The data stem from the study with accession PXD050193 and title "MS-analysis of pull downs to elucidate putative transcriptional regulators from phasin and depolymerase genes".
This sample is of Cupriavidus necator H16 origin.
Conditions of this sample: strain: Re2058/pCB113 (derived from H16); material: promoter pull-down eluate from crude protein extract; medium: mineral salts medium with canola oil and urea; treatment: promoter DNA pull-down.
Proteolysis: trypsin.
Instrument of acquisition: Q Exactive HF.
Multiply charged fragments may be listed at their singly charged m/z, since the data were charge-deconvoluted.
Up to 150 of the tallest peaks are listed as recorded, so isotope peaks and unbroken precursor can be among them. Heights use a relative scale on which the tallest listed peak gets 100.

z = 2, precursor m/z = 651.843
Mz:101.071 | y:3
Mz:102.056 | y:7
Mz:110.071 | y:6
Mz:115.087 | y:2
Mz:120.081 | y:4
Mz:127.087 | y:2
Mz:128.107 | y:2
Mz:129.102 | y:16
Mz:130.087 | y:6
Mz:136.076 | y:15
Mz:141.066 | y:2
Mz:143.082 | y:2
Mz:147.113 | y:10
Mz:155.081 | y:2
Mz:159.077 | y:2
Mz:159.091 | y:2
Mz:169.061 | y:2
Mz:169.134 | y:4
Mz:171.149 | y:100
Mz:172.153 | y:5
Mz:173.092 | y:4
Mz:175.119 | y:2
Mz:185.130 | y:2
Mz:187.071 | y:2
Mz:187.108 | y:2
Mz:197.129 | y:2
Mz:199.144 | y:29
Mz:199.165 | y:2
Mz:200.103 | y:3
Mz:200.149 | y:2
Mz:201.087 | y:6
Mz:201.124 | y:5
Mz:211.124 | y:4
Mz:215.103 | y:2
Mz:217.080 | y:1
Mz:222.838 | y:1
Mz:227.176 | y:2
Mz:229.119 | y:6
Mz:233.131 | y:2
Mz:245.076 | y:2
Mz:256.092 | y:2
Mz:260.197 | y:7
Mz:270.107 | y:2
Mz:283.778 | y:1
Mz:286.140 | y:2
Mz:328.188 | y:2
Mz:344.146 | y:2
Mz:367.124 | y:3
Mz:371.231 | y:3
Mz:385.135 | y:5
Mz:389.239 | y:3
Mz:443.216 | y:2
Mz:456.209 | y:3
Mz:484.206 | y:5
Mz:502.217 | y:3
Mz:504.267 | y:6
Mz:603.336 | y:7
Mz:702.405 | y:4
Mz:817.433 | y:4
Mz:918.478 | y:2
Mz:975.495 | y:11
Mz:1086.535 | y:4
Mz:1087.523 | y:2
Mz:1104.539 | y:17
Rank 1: VVEGTDVVDQ(deam)IK
Posterior probability: 99%
Next best: none in contention
Formula: C56H95N13O22
Intensity explained: 74%
Backbone bonds with an ion: 10 of 11
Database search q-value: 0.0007
Organism: Cupriavidus necator
Precursor neutral mass: 1301.671 Da
Residues whose order the peaks leave open: none
Interpreted peaks: 102.056 (imm(E)), 129.102 (y1-H2O), 130.087 (y1-NH3), 141.066 (internal GT-H2O), 147.113 (y1), 159.077 (internal GT), 169.061 (internal EG-H2O), 171.149 (a2), 172.153 (a2 13C), 187.071 (internal EG), 187.108 (internal DV-CO), 199.144 (b2), 200.149 (b2 13C), 201.124 (internal VE-CO), 215.103 (internal DV), 217.080 (internal TD), 229.119 (internal VE), 245.076 (internal DQ(deam)), 260.197 (y2), 286.140 (internal VEG), 328.188 (b3), 344.146 (internal VDQ(deam)), 371.231 (y3-H2O), 389.239 (y3), 443.216 (internal VVDQ(deam)), 504.267 (y4), 603.336 (y5), 702.405 (y6), 817.433 (y7), 918.478 (y8), 975.495 (y9), 1086.535 (y10-H2O), 1087.523 (y10-NH3), 1104.539 (y10)